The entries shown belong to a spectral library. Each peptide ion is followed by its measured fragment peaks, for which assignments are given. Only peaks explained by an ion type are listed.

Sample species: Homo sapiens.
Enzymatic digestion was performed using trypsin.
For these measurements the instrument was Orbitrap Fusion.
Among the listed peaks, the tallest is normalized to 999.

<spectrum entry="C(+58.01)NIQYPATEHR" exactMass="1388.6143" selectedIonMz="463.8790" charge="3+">
<x>110.071 134.027 136.076 141.102 169.097 175.119 242.150 258.055 259.039 276.066 312.179 346.679 355.685 389.151 441.223 492.737 517.212 542.272 613.310 663.249 692.353 710.363 873.427</x>
<int>160 264 469 88 91 341 136 103 122 452 339 157 473 151 126 84 80 487 455 62 102 999 201</int>
<assignment>"Imm-H" "a1" "Imm-Y" "int(PA-28)" "int(PA)" "y1" "int(IQ)" "b2-18" "b2-17" "b2" "y2" "y6-18(2+)" "y6(2+)" "b3" "y3" "y8-17(2+)" "b4" "y4" "y5" "b5-17" "y6-18" "y6" "y7"</assignment>
</spectrum>
How sure: almost certain, 99%

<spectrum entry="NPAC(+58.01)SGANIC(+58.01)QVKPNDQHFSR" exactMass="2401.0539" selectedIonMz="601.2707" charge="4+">
<x>175.119 195.078 212.103 266.114 329.165 389.150 409.224 500.737 543.934 546.282 564.787 614.327 669.834 674.347 678.340 750.346 758.858 815.399 936.459 1000.469</x>
<int>232 270 467 133 207 202 234 463 144 299 369 155 219 305 219 201 999 209 124 847</int>
<assignment>"y1" "b2-17" "b2" "b3-17" "y5-17(2+)" "int(NIC(+58.01))" "y3" "y8(2+)" "y13(3+)" "y4" "y9(2+)" "y10(2+)" "y11-17(2+)" "y5" "y11(2+)" "b14(2+)" "y12(2+)" "y13(2+)" "y16(2+)" "y8"</assignment>
</spectrum>
How sure: almost certain, 99%